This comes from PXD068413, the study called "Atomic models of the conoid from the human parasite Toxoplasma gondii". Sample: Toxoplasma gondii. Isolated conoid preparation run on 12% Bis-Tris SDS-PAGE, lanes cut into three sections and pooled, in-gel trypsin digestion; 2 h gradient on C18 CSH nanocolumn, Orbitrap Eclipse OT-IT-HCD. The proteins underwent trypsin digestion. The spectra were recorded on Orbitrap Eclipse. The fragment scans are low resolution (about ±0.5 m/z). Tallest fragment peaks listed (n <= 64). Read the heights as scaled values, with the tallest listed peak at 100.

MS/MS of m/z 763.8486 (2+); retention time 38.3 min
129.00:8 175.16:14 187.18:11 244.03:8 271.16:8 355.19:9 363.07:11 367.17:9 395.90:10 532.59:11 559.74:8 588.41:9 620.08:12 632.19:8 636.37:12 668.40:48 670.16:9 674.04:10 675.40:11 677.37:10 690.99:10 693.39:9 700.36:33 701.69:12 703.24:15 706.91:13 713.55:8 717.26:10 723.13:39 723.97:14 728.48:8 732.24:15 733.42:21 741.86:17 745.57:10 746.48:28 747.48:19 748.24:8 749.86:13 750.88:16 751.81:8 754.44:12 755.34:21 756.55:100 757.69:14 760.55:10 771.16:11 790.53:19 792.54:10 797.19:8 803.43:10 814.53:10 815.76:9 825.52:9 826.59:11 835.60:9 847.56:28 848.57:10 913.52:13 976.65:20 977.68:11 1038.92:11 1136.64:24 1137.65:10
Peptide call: GEGFC[Carbamidomethyl]ETASTAVAAR (99%)
Mass error: -0.3 ppm
Intensity explained: 20%
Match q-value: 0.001
Protein: G protein gamma domain-containing protein (TGME49_252880, S8FDT0)
Residues: 277-291
Species: Toxoplasma gondii
Measured neutral mass: 1525.683 Da
Peak annotations: 175.16 = y1; 187.18 = b2; 244.03 = b3; 588.41 = y6; 675.40 = y7; 728.48 = y8-18; 746.48 = y8; 847.56 = y9; 848.57 = y9 M+1; 976.65 = y10; 977.68 = y10 M+1; 1136.64 = y11; 1137.65 = y11 M+1